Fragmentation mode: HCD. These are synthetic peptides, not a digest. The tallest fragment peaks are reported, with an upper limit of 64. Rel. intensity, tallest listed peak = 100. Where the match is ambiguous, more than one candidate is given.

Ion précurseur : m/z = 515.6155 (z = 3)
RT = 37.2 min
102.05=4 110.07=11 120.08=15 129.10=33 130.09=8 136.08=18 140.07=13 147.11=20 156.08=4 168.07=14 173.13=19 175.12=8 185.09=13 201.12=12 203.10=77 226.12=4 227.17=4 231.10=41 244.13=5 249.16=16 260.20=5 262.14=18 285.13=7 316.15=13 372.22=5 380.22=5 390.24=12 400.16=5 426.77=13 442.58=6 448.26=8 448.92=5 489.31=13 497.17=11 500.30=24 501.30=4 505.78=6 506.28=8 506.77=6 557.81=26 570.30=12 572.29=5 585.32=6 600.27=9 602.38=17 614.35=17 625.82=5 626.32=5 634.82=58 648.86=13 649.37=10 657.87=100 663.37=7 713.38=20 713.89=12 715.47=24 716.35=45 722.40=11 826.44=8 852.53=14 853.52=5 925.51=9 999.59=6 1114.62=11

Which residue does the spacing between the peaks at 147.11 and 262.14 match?
The interval measures 115.03 and matches aspartate (D), residue mass 115.03.

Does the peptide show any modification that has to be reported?
No, there is none to report.

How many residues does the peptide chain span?
13 amino acid residues.

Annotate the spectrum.
657.87 is y11^2+; 203.10 is a2; 231.10 is b2; 129.10 is y1-H2O; 557.81 is y9^2+; 500.30 is y8^2+; 715.47 is y6; 713.38 is y12-H2O^2+; 147.11 is y1; 173.13 is internal SL-CO; 262.14 is y2; 602.38 is y5; 614.35 is y10^2+; 120.08 is immonium F; 852.53 is y7; 426.77 is y7^2+; 316.15 is internal SLD; 648.86 is y11-H2O^2+; 201.12 is internal SL; 390.24 is y3; 713.89 is y12-NH3^2+; 722.40 is y12^2+; 1114.62 is y9; 110.07 is immonium H; 649.37 is y11-NH3^2+; 130.09 is y1-NH3; 285.13 is internal FH; 999.59 is y8; 244.13 is y2-H2O; 372.22 is y3-H2O; 400.16 is internal DFH; 227.17 is internal LI; 102.05 is immonium E

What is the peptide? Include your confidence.
TESLDFHLIVKDK (almost certain)